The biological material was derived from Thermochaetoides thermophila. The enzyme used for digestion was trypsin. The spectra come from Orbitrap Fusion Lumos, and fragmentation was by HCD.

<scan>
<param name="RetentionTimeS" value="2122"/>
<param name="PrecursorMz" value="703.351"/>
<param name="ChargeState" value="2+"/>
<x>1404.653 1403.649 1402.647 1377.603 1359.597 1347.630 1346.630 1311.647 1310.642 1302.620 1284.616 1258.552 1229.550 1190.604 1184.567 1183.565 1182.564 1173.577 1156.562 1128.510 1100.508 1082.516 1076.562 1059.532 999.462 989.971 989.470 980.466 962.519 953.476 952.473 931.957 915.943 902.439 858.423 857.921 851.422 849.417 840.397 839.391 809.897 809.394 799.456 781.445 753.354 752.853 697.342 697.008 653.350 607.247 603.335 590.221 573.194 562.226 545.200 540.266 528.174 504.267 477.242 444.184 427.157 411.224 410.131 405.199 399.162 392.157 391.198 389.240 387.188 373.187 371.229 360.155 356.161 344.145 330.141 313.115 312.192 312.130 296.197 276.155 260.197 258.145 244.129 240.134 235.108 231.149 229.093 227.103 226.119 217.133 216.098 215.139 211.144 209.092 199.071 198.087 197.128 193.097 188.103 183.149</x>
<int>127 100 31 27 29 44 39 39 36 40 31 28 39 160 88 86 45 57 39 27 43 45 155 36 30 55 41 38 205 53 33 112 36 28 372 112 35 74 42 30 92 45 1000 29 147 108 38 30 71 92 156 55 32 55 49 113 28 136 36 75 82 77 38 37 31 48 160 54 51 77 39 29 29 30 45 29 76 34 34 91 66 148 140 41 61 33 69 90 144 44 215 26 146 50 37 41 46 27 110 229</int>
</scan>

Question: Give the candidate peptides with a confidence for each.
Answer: NTNNYPVVDELK
Posterior probability: 0.99

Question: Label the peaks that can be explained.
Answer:
- 188.103: a2+
- 198.087: b2-H2O+
- 199.071: b2-NH3+
- 216.098: b2+
- 260.197: y2+
- 296.197: internal-PVV
- 312.130: b3-H2O+
- 313.115: b3-NH3+
- 330.141: b3+
- 344.145: internal-VDE
- 371.229: y3-H2O+
- 389.240: y3+
- 392.157: internal-NNY
- 411.224: internal-PVVD
- 427.157: b4-NH3+
- 444.184: b4+
- 504.267: y4+
- 540.266: internal-PVVDE
- 590.221: b5-NH3+
- 603.335: y5+
- 607.247: b5+
- 653.350: internal-PVVDEL
- 781.445: y7-H2O+
- 799.456: y7+
- 902.439: b8+
- 962.519: y8+
- 999.462: b9-H2O+
- 1059.532: y9-NH3+
- 1076.562: y9+
- 1173.577: y10-NH3+
- 1190.604: y10+
Probably mixed in: KDFPLTGYTEIRYDEEK, 3+, precursor 702.01. Ions: b2+ 244.129, y2+ 276.155, b3+ 391.198, y3+ 405.199, y6+ 839.391, y7+ 952.473, y9+ 1182.564, y11+ 1402.647